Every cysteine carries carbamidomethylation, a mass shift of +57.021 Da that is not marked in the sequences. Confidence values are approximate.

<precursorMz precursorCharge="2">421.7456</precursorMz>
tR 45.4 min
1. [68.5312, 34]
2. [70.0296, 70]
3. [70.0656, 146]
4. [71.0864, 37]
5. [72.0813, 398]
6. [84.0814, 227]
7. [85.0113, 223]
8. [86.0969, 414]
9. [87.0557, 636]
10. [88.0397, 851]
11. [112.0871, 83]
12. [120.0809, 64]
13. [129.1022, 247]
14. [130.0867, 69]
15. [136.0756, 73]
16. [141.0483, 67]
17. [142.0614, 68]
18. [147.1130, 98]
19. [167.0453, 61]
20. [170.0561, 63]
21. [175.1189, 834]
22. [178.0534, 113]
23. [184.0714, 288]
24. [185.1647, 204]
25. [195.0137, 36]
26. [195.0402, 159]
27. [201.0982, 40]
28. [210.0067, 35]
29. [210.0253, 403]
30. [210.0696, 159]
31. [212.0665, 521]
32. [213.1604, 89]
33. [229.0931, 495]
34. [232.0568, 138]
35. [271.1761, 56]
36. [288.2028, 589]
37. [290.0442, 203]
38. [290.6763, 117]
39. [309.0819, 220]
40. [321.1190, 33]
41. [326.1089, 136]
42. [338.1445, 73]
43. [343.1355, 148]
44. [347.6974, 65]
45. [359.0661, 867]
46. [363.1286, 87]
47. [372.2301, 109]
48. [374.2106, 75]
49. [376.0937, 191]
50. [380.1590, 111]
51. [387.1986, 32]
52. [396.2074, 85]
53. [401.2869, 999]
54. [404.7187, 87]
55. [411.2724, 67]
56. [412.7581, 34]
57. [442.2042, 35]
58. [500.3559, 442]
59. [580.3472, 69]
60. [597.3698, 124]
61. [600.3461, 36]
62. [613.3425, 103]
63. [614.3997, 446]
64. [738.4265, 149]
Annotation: {"y1": 175.1189, "y2": 288.2028, "y3": 401.2869, "y4": 500.3559, "y5": 614.3997, "b2": 229.0931, "b3": 343.1355, "b4": 442.2042, "y2-NH3": 271.1761, "y5-NH3": 597.3698, "b2-NH3": 212.0665, "b3-NH3": 326.1089, "a1": 87.0557, "a2": 201.0982, "int(VL-CO)": 185.1647, "int(VL)": 213.1604, "immonium V": 72.0813, "immonium L/I": 86.0969, "immonium R-NH3": 112.0871}
Top hit: NNNVLIR
Est. probability: 0.99
Molecular formula: C35H63N13O11; Theoretical neutral mass: 841.4770 Da; Precursor error: -0.4 ppm; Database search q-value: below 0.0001; Protein match: Soluble pyridine nucleotide transhydrogenase (sthA, P57112); Protein positions: 228-234; Measured neutral mass: 841.477 Da; Order not shown by the fragments: none

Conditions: The analysed material came from Pseudomonas aeruginosa PAO1. The digesting enzyme was trypsin. Instrument of acquisition: Q Exactive.